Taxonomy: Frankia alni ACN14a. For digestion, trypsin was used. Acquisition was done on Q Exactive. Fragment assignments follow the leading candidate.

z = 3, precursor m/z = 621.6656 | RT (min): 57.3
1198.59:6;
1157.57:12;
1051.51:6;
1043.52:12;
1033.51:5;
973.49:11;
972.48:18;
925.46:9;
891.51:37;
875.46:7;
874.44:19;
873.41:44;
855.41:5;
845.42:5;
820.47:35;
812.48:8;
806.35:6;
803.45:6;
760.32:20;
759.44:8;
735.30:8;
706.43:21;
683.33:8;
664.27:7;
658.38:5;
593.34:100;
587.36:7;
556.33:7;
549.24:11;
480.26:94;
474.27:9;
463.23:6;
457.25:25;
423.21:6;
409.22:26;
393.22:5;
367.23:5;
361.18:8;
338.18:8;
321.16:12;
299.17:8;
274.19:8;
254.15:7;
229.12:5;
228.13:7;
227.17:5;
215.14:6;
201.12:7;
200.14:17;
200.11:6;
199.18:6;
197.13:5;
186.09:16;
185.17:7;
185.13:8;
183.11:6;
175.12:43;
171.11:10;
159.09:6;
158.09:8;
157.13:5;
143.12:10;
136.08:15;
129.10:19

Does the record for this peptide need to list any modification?
No.

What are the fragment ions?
{"Y immonium": 136.08, "int VA-CO": 143.12, "int LA-CO": 157.13, "y1-NH3": 158.09, "int VA": 171.11, "y1": 175.12, "b2-NH3": 183.11, "int LA": 185.13, "int AN": 186.09, "int LL-CO": 199.18, "b2": 200.14, "int DL-CO": 201.12, "int LL": 227.17, "int NL": 228.13, "int DL": 229.12, "b3-NH3": 254.15, "int ANL": 299.17, "y2-NH3": 321.16, "y2": 338.18, "y3": 409.22, "y4-NH3": 463.23, "y4": 480.26, "y5": 593.34, "y6": 706.43, "b7": 760.32, "y7-NH3": 803.45, "y7": 820.47, "a8": 845.42, "b8-H2O": 855.41, "b8": 873.41, "y8": 891.51, "b9": 972.48, "b10": 1043.52, "b11": 1157.57}

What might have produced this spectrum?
{"AKAQMDDLVANLLAAYR": 0.98}

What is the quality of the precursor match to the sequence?
The error is +1.6 ppm relative to the theoretical m/z of 621.6646.

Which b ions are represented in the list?
b2, b7, b8, b9, b10 and b11.